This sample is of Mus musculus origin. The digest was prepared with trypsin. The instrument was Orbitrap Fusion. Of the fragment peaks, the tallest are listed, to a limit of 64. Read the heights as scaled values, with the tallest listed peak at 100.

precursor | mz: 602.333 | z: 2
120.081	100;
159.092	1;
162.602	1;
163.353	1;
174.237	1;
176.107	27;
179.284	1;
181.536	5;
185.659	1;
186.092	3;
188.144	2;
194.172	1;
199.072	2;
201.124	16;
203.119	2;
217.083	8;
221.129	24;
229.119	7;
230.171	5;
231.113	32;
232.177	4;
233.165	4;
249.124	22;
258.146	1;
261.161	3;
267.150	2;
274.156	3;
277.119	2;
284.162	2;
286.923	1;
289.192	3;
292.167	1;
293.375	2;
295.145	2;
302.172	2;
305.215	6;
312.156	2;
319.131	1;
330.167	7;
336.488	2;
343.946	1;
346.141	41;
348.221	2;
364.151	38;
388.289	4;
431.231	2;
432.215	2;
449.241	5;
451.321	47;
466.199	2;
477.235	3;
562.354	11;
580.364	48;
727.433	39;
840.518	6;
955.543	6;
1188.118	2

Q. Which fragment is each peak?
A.
451.32	y1 +K[TMTpro]
580.36	y2 +E
727.43	y3 +F
840.52	y4 +L
955.54	y5 +D
249.12	b2 +FT
364.15	b3 +D
477.24	b4 +L
562.35	y2-H2O
231.11	b2-H2O
346.14	b3-H2O
221.13	a2
449.24	a4
199.07	internal TD-H2O
201.12	internal DL-CO
217.08	internal TD
229.12	internal DL
233.17	internal LF-CO
261.16	internal LF
277.12	internal FE
312.16	internal TDL-H2O
330.17	internal TDL
120.08	immonium F
305.22	tag ion

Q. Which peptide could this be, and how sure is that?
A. FTDLFEK[TMTpro] (high, 98%)

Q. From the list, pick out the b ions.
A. b2, b3 and b4.

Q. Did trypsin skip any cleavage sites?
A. No missed sites.